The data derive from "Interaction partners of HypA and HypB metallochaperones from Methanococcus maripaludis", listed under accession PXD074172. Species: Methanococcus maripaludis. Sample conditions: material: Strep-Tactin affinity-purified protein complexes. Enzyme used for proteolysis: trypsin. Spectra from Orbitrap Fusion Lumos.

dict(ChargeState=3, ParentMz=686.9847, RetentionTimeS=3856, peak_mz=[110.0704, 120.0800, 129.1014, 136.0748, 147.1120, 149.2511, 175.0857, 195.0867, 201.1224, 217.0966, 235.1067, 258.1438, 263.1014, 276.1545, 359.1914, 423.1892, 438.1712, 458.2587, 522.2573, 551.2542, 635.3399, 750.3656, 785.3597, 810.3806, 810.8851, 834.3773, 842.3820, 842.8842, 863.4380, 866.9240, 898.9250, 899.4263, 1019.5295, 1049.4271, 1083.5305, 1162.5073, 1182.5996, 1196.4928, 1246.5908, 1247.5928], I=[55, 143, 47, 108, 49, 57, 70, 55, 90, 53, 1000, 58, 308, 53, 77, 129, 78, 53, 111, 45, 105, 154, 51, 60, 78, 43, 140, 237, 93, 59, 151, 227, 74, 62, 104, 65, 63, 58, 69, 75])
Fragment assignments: 147.1120 y1; 276.1545 y2; 423.1892 y3; 522.2573 y4; 635.3399 y5; 750.3656 y6; 1083.5305 y9; 1246.5908 y10; 785.3597 y13^2; 842.3820 y14^2; 898.9250 y15^2; 263.1014 b2; 1196.4928 b10; 129.1014 y1-H2O; 258.1438 y2-H2O; 359.1914 y3-CH4SO; 458.2587 y4-CH4SO; 1019.5295 y9-CH4SO; 1182.5996 y10-CH4SO; 810.3806 y14-CH4SO^2; 866.9240 y15-CH4SO^2; 235.1067 a2; 195.0867 int(GH); 438.1712 int(NEGH); 110.0704 H immonium; 120.0800 F immonium; 136.0748 Y immonium; 810.8851 y14-CH4SO^2 iso1; 842.8842 y14^2 iso1; 899.4263 y15^2 iso1; 1247.5928 y10 iso1
Proposed peptide: DFINEGHYGYLDIVM[Oxidation]EK
ID confidence: high, 99%
Molecular formula: C93H135N21O30S | Precursor mass error: -4.0 ppm | Intensity explained: 87% | Bonds covered: 12 of 16 | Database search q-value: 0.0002 | Precursor neutral mass: 2057.932 Da | Residues the ladder does not order: D1-F2, E5-H7, G9-Y10